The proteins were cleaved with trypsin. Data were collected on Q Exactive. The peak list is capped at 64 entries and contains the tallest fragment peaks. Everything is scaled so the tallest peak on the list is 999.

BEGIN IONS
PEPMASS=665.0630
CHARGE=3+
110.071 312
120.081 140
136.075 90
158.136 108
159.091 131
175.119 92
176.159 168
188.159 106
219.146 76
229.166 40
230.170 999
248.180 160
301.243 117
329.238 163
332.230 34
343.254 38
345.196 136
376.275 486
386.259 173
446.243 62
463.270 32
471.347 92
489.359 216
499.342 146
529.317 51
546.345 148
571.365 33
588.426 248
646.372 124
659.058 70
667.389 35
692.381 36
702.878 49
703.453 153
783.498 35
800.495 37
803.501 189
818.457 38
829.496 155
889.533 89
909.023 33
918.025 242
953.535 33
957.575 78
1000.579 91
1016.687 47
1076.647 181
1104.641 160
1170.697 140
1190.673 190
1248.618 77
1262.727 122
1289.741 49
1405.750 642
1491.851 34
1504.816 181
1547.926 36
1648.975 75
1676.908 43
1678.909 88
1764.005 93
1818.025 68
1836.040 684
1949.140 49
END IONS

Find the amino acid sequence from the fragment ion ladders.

Precursor at m/z 665.0630 and 3+, hence neutral mass 1992.167 Da.

y ions: C-terminus first, starting mass water plus a proton (19.018):
y1 376.275: +357.257 = K(+229.16)
y2 489.359: +113.084 = L/I
y3 588.426: +99.067 = V
y4 703.453: +115.027 = D
y5 889.533: +186.080 = W
y ion 1190.673: +301.140 = an open gap
y ion 1547.926: +357.253 = K(+229.16)
y ion 1648.975: +101.049 = T
What is left from the last y ion to MH+: 344.20 = D with the terminal +229.16

We read the b series from the N-terminus, starting from a proton (1.007):
b1 345.196: +344.189 = D with the terminal +229.16
b2 446.243: +101.047 = T
b3 803.501: +357.258 = K(+229.16)
b5 957.575: +154.074 = a gap, perhaps G + P
b6 1104.641: +147.066 = F
b8 1405.750: +301.109 = a gap, perhaps D + W
b9 1504.816: +99.066 = V
The whole peptide (MH+ - H2O) lies 470.35 above the last b ion, matching a gap, perhaps K(+229.16) + L/I

Putting the steps together: [+229.1629]-DTK[+229.1629]<154.074>FWDVLK[+229.1629]. This is not a full sequence. Any L could be I.

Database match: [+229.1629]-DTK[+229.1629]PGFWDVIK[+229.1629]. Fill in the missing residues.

PG weighs 154.074, for the gap of 154.074.
The peptide's calculated mass is 1992.165 Da.

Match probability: 99%
Interpreted peaks:
376.275: y1
489.359: y2
588.426: y3
703.453: y4
889.533: y5
1190.673: y8
1547.926: y9
1648.975: y10
345.196: b1
446.243: b2
803.501: b3
957.575: b5
1104.641: b6
1405.750: b8
1504.816: b9
471.347: y2-H2O
1076.647: a6
659.058: prec-H2O 3+
120.081: imm. F
159.091: imm. W
230.170: tag ion